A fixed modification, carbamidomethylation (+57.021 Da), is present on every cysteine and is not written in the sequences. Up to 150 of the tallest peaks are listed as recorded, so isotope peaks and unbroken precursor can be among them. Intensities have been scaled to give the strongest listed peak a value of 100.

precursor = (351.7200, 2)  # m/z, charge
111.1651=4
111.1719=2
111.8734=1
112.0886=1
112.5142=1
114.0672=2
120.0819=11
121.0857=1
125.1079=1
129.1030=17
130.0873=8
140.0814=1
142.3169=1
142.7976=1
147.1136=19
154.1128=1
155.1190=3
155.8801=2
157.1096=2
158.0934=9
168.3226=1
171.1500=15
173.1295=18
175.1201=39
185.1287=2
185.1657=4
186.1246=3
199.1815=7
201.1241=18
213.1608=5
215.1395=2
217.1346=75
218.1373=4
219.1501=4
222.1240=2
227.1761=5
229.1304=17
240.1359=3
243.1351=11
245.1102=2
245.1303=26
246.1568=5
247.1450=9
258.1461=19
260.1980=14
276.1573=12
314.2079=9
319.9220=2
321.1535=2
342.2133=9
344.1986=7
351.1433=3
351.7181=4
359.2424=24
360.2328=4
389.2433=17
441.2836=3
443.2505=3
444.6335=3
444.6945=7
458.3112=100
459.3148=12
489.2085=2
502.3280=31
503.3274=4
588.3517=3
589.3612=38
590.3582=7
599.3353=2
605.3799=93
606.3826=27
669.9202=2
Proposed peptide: PFVLAR (confidence 99%)
PTMs: none; Calculated mass: 701.4224 Da; Matched intensity: 60%; Species: Homo sapiens; Precursor neutral mass: 701.425 Da; Stretches of unproven order: none
Assigned peaks: 112.09 = immonium R-NH3 | 120.08 = immonium F | 121.09 = immonium F M+1 | 157.11 = y1-H2O | 158.09 = y1-NH3 | 175.12 = y1 | 185.13 = int. LA | 185.17 = int. VL-CO | 213.16 = int. VL | 217.13 = a2 | 218.14 = a2 M+1 | 219.15 = int. FV-CO | 229.13 = y2-NH3 | 245.13 = b2 | 246.16 = y2 | 247.15 = int. FV | 342.21 = y3-NH3 | 344.20 = b3 | 351.72 = precursor++ | 359.24 = y3 | 360.23 = int. FVL | 441.28 = y4-NH3 | 458.31 = y4 | 459.31 = y4 M+1 | 588.35 = y5-NH3 | 605.38 = y5 | 606.38 = y5 M+1

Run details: The analysed material came from Homo sapiens. Enzyme: trypsin. Fragmentation type: HCD.